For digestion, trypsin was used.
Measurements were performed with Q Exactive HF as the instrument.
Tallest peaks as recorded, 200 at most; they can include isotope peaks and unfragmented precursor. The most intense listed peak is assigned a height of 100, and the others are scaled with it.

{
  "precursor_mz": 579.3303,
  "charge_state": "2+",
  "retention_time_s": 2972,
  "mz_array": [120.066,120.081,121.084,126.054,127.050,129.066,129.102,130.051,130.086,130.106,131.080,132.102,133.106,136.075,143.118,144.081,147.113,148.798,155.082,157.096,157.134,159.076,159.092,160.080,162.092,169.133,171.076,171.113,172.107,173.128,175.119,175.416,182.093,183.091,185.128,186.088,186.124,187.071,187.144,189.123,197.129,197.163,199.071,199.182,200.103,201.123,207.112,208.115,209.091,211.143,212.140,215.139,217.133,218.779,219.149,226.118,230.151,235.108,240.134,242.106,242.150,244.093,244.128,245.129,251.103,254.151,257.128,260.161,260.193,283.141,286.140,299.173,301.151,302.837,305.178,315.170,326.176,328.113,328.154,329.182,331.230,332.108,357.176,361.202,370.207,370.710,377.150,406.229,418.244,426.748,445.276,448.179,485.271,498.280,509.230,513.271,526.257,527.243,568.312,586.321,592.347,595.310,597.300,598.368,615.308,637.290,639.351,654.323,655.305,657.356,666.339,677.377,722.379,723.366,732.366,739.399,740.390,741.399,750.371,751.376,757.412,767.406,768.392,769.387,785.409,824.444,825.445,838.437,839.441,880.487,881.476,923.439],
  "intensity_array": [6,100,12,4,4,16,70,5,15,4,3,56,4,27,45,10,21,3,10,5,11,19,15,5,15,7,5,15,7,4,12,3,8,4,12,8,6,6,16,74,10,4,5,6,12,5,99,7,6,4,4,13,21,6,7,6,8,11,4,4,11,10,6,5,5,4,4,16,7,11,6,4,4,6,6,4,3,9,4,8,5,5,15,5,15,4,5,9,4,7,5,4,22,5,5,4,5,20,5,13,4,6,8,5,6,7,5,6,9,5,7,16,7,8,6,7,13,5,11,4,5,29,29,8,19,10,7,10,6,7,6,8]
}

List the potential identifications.
QATKDAGLIAGL - firm

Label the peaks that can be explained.
ion	m/z
y1	132.102
y2	189.123
y3	260.161
b2	200.103
b3	301.151
b6	615.308
b8	785.409
b10++	485.271
y2-H2O	171.113
y3-H2O	242.150
b2-H2O	182.093
b3-H2O	283.141
b5-H2O	526.257
b5-NH3	527.243
b6-H2O	597.300
b7-H2O	654.323
b7-NH3	655.305
b7-NH3++	328.154
b8-H2O	767.406
b8-NH3	768.392
b9-H2O	880.487
b9-NH3	881.476
a2	172.107
int. DAG	244.093
int. DAGL	357.176
y1 isotope	133.106

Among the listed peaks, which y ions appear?
y1, y2 and y3.